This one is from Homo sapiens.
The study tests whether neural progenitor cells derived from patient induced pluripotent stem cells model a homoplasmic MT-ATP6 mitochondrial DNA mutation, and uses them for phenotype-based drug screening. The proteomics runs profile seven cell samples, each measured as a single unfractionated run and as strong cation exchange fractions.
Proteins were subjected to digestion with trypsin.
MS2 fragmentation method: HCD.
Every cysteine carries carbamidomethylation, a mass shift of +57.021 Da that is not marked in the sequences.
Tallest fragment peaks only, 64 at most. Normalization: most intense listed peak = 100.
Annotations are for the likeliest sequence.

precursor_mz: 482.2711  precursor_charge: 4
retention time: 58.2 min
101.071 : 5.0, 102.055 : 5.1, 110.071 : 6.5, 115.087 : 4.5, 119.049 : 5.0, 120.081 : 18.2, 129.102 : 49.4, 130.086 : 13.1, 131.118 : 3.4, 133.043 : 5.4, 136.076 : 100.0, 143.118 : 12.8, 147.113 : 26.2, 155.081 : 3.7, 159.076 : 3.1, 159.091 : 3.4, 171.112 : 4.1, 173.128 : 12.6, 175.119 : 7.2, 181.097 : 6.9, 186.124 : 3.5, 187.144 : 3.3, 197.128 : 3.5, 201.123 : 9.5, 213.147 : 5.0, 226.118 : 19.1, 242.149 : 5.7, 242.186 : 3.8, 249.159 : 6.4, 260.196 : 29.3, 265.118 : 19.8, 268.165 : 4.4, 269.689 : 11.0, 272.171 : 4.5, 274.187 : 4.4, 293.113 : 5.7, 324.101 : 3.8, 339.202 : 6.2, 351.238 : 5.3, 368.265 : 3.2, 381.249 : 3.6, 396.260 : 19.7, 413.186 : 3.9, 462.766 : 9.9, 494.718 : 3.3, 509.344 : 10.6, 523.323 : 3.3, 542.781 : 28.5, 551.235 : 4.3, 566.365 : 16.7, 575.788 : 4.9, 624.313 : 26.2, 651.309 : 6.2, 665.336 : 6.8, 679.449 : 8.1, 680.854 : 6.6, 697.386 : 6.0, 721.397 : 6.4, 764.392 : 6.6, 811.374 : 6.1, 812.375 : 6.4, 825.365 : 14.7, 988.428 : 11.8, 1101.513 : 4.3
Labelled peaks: 101.07 is imm(Q) | 129.10 is y1-H2O | 130.09 is y1-NH3 | 133.04 is imm(C(cam)) | 136.08 is imm(Y) | 143.12 is a2 | 147.11 is y1 | 155.08 is int GP | 171.11 is b2 | 186.12 is int KG | 226.12 is int PQ | 242.19 is y2-H2O | 260.20 is y2 | 268.17 is int GPL | 324.10 is int YC | 339.20 is b4-NH3 | 381.25 is int GPLL | 396.26 is int KGPL | 462.77 is y8(2+) | 542.78 is y9(2+) | 551.24 is int YCAR | 566.37 is b6 | 624.31 is y10(2+) | 679.45 is b7 | 680.85 is y11(2+) | 697.39 is y6
Putative peptide: AVKGPLLYCARPPQDLK
Confidence: 99%
Modifications: only the fixed ones; Elemental formula: C87H144N24O23S; Monoisotopic mass: 1925.0557 Da; Mass error: -0.2 ppm; Species: Homo sapiens